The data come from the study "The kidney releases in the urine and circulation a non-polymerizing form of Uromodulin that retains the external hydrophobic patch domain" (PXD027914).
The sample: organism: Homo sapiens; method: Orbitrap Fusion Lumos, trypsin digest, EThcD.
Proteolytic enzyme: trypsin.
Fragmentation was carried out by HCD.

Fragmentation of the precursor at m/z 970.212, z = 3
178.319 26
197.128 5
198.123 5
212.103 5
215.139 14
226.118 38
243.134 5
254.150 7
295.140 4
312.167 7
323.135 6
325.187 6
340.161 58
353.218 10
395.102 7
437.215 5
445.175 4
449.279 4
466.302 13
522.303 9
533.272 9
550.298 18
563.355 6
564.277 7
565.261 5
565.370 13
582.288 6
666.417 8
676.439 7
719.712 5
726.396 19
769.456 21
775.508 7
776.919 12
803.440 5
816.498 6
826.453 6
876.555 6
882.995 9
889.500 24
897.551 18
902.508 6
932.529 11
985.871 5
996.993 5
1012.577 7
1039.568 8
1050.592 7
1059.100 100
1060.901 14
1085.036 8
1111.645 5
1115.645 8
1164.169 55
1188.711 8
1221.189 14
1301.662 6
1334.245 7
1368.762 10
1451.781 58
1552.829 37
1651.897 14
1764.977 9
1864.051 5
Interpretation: ELPQNPLPGVVLVTPNEVDKPALEALR
Estimated probability: 0.99
Modified residues: none | Monoisotopic mass: 2907.6070 Da | Matched intensity: 77% | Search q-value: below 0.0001 | Observed mass: 2907.614 Da | Order taken from the database: E1-L2, P3-Q4, P8-V10, P15-E17, P21-R27
Fragment ions:
- 198.123: int(PQ-CO)
- 212.103: int(NP)
- 215.139: a(2)
- 226.118: int(PQ)
- 243.134: b(2)
- 254.150: int(PGV)
- 325.187: int(NPL)
- 340.161: int(PQN)
- 353.218: int(PGVV)
- 437.215: int(PQNP)
- 449.279: y(8)^2+
- 466.302: int(PGVVL)
- 550.298: int(PQNPL)
- 563.355: int(PLPGVV)
- 564.277: b(5)-H2O
- 565.261: b(5)-NH3
- 565.370: int(PGVVLV)
- 582.288: b(5)
- 726.396: y(13)^2+
- 769.456: y(7)
- 776.919: y(14)^2+
- 826.453: y(15)^2+
- 882.995: y(16)^2+
- 889.500: y(25)^3+
- 897.551: y(8)
- 932.529: y(17)^2+
- 1012.577: y(9)
- 1050.592: y(20)-NH3^2+
- 1059.100: y(20)^2+
- 1111.645: y(10)
- 1115.645: y(21)^2+
- 1164.169: y(22)^2+
- 1221.189: y(23)^2+
- 1451.781: y(13)
- 1552.829: y(14)
- 1651.897: y(15)
- 1764.977: y(16)
- 1864.051: y(17)